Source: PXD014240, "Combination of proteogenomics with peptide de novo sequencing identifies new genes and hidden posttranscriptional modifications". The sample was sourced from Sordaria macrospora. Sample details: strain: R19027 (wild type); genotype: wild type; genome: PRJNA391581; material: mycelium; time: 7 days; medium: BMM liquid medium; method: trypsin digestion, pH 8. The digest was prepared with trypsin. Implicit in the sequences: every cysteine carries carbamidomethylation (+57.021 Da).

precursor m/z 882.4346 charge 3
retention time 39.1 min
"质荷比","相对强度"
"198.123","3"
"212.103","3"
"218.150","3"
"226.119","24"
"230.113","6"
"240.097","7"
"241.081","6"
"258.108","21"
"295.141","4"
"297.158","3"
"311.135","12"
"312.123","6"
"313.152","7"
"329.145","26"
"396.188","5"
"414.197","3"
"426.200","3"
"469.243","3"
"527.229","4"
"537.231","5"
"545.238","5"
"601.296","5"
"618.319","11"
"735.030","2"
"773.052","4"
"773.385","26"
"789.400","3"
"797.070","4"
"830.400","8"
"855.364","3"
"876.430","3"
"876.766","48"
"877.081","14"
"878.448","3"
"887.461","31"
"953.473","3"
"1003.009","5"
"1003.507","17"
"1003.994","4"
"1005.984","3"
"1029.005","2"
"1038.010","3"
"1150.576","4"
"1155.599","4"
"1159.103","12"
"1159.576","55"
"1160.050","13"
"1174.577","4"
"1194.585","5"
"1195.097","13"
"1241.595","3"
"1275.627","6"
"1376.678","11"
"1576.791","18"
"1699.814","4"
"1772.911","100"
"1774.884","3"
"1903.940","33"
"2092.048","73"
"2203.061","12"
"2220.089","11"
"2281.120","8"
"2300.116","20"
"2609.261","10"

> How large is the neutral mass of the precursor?
2644.282 Da, obtained as 3 × (m/z − 1.00728).

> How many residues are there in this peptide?
Length: 26 residues.

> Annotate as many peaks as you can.
y2 +AK 218.150
y7 618.319
y9 +PD 830.400
y12 +STR 1174.577
y13 +T 1275.627
y14 +T 1376.678
y16 +SL 1576.791
y18 +PV 1772.911
y19 +M 1903.940
y20²⁺ +T 1003.009
y21 +S 2092.048
y22 +Q 2220.089
y23³⁺ +P 773.052
y24²⁺ +A 1194.585
b2 +QE 258.108
b3 +A 329.145
b4 +P 426.200
y7-NH3 601.296
y18-NH3²⁺ 878.448
y21-NH3²⁺ 1038.010
y22-NH3 2203.061
b2-H2O 240.097
b2-NH3 241.081
b3-H2O 311.135
b5-NH3 537.231
b8-H2O 855.364
b19-NH3²⁺ 1005.984
a2 230.113
precursor-H2O³⁺ 876.430
internal PQ-CO 198.123
internal PQ 226.119
internal PQS-H2O 295.141
internal APQ 297.158
internal PQS 313.152
internal PQST 414.197
internal PQSTM 545.238
y24²⁺ iso1 1195.097

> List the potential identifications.
QEAPQSTMPVSLTTSTRPDQGSGAAK
Probability: 99%
Alternatives: n/a